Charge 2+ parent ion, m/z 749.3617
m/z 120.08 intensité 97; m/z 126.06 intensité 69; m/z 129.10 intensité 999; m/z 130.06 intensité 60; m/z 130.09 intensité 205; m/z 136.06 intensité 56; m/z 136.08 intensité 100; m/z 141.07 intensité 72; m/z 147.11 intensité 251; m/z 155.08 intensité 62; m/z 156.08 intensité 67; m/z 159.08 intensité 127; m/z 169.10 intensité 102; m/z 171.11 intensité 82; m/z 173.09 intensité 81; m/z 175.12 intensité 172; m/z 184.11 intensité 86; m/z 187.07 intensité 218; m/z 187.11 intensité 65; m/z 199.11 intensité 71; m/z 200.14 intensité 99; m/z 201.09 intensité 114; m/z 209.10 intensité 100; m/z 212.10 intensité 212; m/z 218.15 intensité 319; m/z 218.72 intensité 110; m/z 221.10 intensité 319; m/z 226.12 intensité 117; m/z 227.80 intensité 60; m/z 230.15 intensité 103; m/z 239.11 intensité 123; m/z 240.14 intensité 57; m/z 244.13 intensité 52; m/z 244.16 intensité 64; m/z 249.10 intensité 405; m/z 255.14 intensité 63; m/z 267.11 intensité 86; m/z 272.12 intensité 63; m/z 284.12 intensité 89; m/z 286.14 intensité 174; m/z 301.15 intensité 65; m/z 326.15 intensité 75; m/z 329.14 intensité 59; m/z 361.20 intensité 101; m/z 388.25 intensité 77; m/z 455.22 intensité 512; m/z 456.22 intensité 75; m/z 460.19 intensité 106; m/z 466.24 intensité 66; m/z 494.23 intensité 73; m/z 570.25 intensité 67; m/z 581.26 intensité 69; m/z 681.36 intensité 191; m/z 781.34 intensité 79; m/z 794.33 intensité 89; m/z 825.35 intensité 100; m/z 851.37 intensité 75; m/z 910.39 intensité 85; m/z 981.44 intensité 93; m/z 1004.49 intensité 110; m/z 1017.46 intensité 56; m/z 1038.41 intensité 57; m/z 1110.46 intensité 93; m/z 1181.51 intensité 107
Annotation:
147.11 → y1 +K
218.15 → y2 +A
388.25 → y4 +AV
1004.49 → y10
187.07 → b2 +GE
286.14 → b3 +V
494.23 → b5 +AH
581.26 → b6 +S
781.34 → b8 +AE
910.39 → b9 +E
981.44 → b10 +A
1110.46 → b11 +E
1181.51 → b12 +A
129.10 → y1-H2O
130.09 → y1-NH3
200.14 → y2-H2O
159.08 → a2
466.24 → a5
272.12 → internal-AEA
Call: GEVAHSAEEAEAVAK
Confidence: 99%
Measured neutral mass: 1496.709 Da

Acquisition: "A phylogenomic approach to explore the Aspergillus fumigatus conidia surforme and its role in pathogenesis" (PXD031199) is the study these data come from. Conditions of this sample: material: conidial surface peptides (trypsin shaving); medium: potato dextrose agar. Enzyme used for proteolysis: trypsin. The instrument used was Q Exactive HF.